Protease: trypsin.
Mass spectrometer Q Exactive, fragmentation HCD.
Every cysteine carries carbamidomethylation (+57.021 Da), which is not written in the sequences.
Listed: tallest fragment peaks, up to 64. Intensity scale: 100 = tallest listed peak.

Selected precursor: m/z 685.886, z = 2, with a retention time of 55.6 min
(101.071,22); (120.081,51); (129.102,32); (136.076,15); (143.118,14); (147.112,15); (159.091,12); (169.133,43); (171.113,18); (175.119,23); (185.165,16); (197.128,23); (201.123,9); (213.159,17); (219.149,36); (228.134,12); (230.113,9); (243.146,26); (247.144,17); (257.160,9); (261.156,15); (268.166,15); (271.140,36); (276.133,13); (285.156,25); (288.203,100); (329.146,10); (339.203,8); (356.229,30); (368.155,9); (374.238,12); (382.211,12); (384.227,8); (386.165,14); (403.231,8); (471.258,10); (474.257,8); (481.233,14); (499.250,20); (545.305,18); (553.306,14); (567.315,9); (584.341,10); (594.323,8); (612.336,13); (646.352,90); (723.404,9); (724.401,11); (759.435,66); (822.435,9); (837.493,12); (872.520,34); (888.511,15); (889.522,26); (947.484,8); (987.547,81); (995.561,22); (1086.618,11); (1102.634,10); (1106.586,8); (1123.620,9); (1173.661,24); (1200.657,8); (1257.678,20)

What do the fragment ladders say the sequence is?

The precursor ion (m/z 685.886, charge 2+) has a neutral mass of 1369.757 Da.

y series, C-terminal end first, starting from the mass of water plus a proton (19.018):
y1 175.119: +156.101 = R
y2 288.203: +113.084 = L/I
y3 403.231: +115.028 = D
y5 545.305: +142.074 = maybe A + A
y6 646.352: +101.047 = T
y7 759.435: +113.083 = L/I
y8 872.520: +113.085 = L/I
y9 987.547: +115.027 = D
y10 1086.618: +99.071 = V
y 1200.657: +114.039 = maybe N, or G + G
y 1257.678: +57.021 = G
MH+ - last y ion: 113.09 = L/I

b series (read from the N-terminus; start 1.007, a proton):
b2 171.113: +170.106 = possibly A + V, or G + L/I
b3 228.134: +57.021 = G
b4 285.156: +57.022 = G
b5 384.227: +99.071 = V
b6 499.250: +115.023 = D
b7 612.336: +113.086 = L/I

Result: LGGGVDLLT[142.074]DLR, incomplete where a mass is shown. L stands for leucine or isoleucine, which have the same mass.

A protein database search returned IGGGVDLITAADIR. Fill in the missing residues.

The gap of 142.074 is AA, calculated 142.074.
Whole peptide: calculated 1369.757 Da, measured 1369.757.

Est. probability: 99%
Peak annotations: 143.118: a2, 171.113: b2, 175.119: y1, 228.134: b3, 257.160: a4, 271.140: int GGGV, 285.156: b4, 288.203: y2, 329.146: int GGVD, 356.229: a5, 384.227: b5, 403.231: y3, 471.258: a6, 499.250: b6, 545.305: y5, 584.341: a7, 594.323: b7-H2O, 612.336: b7, 646.352: y6, 759.435: y7, 872.520: y8, 987.547: y9, 1086.618: y10, 1200.657: y12, 1257.678: y13